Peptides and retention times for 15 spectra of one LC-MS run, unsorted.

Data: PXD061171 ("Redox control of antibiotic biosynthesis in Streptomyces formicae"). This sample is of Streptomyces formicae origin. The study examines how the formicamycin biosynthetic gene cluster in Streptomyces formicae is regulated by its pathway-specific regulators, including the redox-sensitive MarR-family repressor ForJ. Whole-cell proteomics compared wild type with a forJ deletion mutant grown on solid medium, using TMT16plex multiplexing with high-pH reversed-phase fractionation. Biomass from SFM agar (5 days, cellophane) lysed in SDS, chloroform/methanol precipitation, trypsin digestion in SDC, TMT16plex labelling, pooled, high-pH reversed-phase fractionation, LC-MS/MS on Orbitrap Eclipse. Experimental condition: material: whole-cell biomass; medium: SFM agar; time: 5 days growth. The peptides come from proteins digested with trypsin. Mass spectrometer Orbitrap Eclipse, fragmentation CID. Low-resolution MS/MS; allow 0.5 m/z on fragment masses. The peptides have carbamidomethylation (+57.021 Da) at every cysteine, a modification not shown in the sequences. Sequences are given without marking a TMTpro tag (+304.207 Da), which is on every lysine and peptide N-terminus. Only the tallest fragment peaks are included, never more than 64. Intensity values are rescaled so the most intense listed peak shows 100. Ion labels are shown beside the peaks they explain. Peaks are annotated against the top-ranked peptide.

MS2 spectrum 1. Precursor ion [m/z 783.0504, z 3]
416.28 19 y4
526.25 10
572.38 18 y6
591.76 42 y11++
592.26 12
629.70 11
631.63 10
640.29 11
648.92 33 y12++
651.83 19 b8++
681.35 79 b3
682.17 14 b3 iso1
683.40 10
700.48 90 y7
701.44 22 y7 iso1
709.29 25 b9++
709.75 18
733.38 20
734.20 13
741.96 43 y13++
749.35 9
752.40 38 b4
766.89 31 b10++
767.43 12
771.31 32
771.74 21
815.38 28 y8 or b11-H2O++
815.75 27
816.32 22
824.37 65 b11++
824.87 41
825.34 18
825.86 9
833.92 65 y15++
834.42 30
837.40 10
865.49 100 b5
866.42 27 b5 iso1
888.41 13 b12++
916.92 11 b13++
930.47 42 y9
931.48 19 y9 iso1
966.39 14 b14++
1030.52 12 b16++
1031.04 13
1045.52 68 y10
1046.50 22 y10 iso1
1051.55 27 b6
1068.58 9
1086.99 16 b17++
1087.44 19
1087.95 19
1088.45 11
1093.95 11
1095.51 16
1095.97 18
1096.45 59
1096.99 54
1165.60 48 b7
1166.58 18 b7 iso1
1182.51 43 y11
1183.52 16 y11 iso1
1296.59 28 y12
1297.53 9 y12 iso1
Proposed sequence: NFDALWNHDDDQGVGALR
Probability correct: 0.99
RT: 78.8 min

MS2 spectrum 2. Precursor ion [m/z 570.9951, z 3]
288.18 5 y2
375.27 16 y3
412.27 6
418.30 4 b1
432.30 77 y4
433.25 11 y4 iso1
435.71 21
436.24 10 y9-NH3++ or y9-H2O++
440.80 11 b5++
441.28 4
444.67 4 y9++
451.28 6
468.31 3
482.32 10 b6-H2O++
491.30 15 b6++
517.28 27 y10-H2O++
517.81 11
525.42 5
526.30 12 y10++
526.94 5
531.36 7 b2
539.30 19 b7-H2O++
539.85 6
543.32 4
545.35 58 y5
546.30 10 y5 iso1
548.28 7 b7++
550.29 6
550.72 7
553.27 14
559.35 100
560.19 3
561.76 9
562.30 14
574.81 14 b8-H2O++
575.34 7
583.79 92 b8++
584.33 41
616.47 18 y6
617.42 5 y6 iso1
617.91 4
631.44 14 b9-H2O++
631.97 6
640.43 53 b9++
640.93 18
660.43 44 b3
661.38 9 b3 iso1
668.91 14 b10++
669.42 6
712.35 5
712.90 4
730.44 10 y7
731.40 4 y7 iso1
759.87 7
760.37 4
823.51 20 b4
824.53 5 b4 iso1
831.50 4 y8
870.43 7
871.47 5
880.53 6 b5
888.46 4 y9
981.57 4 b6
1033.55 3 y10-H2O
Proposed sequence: LLEYGTNAIGSIR
Probability correct: 0.99
RT: 85.2 min

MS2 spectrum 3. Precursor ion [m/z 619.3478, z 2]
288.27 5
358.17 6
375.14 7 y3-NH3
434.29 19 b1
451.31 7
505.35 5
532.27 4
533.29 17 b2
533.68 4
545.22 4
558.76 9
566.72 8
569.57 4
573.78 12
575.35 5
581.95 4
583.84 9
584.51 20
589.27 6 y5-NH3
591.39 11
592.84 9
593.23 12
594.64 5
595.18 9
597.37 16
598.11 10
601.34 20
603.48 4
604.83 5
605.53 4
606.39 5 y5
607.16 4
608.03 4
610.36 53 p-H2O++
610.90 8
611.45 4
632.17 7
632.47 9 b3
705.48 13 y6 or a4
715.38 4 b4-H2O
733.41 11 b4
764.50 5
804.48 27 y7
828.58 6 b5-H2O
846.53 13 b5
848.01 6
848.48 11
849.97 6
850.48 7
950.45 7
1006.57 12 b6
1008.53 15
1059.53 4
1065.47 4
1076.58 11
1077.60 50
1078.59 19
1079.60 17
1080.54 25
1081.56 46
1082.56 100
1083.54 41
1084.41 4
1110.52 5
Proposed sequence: EVVTLCGR
Probability correct: 0.99
RT: 56.7 min

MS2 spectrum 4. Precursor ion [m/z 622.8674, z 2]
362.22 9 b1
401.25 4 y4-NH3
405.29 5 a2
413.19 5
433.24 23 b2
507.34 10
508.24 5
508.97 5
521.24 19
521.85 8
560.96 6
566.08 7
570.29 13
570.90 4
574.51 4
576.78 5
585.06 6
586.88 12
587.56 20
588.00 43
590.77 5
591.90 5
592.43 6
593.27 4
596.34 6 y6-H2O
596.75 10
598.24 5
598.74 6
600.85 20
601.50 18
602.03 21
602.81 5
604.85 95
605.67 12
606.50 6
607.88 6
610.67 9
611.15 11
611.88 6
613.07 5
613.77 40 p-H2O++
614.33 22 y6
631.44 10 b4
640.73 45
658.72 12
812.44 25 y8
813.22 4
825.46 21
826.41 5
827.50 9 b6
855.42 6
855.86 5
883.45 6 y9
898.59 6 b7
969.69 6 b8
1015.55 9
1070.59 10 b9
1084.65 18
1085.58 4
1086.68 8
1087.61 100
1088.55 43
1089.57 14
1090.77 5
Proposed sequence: GAPTPVAATR
Probability correct: 0.99
RT: 43.2 min

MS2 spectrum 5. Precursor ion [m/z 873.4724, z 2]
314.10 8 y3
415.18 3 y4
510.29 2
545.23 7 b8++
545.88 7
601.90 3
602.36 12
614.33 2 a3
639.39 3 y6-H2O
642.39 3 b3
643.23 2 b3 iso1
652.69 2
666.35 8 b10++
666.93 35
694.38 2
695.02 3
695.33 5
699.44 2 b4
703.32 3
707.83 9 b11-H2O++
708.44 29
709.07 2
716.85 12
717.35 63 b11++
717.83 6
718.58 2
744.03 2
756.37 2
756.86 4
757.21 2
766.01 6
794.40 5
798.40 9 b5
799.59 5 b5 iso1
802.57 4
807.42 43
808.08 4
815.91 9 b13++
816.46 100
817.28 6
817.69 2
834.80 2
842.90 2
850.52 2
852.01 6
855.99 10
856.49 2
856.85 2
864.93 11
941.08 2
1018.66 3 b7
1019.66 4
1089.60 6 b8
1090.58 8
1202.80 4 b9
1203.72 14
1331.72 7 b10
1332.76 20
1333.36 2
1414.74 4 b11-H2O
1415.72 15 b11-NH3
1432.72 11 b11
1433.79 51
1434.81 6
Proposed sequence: TVHGVGYALETPTP
Probability correct: 0.99
RT: 68.0 min

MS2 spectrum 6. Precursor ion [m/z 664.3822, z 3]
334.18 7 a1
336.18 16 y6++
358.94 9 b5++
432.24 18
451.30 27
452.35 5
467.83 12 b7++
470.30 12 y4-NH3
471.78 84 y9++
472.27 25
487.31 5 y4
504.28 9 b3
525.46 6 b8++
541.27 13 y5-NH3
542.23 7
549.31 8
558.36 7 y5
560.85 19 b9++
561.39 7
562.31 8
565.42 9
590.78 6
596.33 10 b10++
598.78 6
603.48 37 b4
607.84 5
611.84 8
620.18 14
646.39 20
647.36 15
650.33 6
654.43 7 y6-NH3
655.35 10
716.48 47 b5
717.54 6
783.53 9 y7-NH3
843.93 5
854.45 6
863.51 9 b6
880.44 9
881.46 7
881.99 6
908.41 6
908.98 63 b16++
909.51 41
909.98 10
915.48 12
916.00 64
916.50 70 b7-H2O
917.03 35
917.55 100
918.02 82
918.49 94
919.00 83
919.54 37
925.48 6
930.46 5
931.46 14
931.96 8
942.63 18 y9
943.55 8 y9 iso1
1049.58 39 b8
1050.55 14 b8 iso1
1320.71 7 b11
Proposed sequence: GAAVLFADAAELAGVRR
Probability correct: 0.99
RT: 96.8 min

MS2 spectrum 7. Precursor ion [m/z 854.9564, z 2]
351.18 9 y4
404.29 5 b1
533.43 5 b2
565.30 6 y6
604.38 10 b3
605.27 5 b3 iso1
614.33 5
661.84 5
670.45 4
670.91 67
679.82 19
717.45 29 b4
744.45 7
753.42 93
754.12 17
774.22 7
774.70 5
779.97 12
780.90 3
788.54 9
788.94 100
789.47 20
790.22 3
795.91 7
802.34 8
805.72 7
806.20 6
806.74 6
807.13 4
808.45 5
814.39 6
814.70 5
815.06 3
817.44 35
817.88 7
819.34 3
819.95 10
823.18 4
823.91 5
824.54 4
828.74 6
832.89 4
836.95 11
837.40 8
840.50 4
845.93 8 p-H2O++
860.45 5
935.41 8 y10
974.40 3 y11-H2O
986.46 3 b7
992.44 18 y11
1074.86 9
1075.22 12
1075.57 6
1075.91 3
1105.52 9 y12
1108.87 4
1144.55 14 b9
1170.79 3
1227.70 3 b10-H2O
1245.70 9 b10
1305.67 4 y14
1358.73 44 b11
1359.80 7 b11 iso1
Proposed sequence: VEALGPDGTTLFAGG
Probability correct: 0.99
RT: 87.2 min

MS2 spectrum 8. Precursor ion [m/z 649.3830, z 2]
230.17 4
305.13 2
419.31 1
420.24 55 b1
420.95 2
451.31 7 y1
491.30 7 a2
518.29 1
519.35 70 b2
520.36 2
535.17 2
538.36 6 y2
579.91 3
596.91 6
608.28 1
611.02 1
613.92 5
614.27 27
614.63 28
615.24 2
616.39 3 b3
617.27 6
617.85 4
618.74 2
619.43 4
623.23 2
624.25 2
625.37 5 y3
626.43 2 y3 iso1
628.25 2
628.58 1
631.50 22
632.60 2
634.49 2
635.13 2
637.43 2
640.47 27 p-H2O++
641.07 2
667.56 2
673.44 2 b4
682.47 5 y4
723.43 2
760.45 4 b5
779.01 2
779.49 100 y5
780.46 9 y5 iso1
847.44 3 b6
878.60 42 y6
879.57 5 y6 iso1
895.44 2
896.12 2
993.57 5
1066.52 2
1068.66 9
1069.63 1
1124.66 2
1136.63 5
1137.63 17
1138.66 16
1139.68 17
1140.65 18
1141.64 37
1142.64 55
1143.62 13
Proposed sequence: DVPGSSK
Probability correct: 0.99
RT: 45.9 min

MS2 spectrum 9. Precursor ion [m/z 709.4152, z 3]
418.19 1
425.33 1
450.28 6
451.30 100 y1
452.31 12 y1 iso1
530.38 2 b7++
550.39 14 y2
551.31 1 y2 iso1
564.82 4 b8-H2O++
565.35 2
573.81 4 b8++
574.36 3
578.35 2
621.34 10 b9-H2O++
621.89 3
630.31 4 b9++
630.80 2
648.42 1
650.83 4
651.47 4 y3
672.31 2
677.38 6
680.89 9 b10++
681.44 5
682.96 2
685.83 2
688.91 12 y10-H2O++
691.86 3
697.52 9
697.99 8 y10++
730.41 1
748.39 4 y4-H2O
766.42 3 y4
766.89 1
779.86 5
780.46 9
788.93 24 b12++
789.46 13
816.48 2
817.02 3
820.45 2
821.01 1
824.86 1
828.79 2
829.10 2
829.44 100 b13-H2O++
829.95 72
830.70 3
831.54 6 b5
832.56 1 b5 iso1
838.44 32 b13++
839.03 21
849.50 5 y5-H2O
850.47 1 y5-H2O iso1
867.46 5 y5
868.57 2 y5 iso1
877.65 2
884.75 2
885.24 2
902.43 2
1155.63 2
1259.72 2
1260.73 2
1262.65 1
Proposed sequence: ILNSVNNSLTDTVK
Probability correct: 0.99
RT: 81.5 min

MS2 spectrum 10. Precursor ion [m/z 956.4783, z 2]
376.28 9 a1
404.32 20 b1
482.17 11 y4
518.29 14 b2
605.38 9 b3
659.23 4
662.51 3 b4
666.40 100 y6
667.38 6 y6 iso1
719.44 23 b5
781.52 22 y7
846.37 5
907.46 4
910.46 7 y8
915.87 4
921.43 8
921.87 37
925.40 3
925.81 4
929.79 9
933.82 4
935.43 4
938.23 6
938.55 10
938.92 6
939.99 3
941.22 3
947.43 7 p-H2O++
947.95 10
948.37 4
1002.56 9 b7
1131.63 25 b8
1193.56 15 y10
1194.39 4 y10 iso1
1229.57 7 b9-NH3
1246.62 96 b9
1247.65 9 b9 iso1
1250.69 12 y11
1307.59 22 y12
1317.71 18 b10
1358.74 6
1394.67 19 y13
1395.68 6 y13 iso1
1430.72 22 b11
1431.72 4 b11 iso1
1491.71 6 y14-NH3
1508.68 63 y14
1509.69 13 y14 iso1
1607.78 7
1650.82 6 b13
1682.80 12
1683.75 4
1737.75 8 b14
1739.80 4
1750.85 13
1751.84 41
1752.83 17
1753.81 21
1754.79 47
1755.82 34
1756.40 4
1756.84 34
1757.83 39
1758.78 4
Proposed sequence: VNSGGPWEDAIGYSR
Probability correct: 0.99
RT: 72.5 min

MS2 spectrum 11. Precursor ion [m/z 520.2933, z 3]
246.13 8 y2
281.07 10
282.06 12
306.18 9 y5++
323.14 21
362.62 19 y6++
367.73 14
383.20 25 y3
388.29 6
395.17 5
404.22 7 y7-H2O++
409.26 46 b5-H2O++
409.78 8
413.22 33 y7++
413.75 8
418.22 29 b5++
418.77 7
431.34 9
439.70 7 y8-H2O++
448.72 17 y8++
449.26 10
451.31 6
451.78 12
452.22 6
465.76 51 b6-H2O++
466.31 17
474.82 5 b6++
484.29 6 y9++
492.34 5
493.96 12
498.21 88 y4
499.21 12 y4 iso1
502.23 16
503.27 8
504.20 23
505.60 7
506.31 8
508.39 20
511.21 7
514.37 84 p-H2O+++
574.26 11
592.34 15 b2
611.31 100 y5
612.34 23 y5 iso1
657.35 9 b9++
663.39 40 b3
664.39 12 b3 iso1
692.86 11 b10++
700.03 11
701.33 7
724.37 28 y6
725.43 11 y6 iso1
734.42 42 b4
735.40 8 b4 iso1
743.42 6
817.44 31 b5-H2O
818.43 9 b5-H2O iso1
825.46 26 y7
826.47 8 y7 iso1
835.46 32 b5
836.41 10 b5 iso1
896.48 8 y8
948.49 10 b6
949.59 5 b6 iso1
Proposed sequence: WTAATLLDHAR
Probability correct: 0.99
RT: 75.5 min

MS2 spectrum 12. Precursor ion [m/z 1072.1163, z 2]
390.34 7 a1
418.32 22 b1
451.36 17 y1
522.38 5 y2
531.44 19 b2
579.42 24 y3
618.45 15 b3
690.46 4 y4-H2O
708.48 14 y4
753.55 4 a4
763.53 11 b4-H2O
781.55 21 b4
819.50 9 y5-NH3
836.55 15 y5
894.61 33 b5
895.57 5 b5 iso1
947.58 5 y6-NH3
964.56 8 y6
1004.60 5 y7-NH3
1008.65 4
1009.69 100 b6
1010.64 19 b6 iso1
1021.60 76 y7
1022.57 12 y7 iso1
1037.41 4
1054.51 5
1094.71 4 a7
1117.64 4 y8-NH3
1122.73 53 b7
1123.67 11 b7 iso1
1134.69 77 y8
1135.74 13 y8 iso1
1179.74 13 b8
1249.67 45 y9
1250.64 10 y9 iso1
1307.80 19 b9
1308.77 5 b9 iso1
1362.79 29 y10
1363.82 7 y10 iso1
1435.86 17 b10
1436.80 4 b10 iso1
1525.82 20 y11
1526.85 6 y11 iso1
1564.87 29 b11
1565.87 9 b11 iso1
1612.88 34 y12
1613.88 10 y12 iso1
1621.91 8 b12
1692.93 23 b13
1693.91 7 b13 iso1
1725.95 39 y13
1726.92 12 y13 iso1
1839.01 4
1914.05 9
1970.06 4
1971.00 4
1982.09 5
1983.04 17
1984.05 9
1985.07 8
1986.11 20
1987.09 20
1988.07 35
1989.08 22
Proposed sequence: ILSYLDIGQQEGAK
Probability correct: 0.99
RT: 95.1 min

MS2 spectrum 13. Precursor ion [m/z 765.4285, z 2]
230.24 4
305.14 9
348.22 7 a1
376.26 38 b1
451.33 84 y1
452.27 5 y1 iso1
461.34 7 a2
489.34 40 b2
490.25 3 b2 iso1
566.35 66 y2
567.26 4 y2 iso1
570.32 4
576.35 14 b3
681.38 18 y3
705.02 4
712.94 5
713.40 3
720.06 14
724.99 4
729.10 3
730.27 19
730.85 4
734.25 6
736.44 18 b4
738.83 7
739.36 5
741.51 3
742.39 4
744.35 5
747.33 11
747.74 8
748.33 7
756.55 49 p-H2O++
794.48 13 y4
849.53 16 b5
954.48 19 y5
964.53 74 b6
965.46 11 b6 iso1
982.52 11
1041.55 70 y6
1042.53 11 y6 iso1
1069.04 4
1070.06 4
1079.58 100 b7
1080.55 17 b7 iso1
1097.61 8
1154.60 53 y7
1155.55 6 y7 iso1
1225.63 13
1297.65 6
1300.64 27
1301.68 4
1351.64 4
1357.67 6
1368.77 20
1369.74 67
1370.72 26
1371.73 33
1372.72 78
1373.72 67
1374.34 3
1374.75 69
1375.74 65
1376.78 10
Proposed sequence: AISCLDDK
Probability correct: 0.99
RT: 62.2 min

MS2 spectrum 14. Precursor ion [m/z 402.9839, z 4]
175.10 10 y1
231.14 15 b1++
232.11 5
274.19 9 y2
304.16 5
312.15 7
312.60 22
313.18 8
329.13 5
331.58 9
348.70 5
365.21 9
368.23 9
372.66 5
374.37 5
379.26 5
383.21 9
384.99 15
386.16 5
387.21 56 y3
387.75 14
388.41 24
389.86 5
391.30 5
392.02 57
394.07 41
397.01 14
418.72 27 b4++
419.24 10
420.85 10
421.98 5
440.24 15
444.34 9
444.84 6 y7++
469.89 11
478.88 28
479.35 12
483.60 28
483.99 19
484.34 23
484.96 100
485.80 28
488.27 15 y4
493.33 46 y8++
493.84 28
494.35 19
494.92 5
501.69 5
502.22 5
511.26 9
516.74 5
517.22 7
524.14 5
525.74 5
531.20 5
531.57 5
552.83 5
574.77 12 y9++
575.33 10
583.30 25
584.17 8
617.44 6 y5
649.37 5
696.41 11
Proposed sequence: RYPDRETLVR
Probability correct: 0.99
RT: 43.3 min

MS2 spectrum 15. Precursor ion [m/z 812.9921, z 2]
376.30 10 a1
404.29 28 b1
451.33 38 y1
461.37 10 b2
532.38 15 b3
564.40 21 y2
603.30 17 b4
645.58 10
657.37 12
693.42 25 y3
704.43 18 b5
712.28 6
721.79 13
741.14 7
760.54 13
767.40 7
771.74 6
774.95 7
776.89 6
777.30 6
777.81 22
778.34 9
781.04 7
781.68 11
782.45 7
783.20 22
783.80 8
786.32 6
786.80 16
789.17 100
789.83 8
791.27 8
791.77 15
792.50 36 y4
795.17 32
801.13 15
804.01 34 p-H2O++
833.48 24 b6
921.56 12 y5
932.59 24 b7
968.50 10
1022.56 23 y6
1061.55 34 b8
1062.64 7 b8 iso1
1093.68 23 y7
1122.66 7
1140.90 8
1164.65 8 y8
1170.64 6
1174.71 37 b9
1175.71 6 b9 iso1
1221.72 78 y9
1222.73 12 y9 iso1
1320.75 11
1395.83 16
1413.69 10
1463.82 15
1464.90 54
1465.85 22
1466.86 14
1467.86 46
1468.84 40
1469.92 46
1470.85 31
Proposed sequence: VGAATEVELK
Probability correct: 0.99
RT: 68.4 min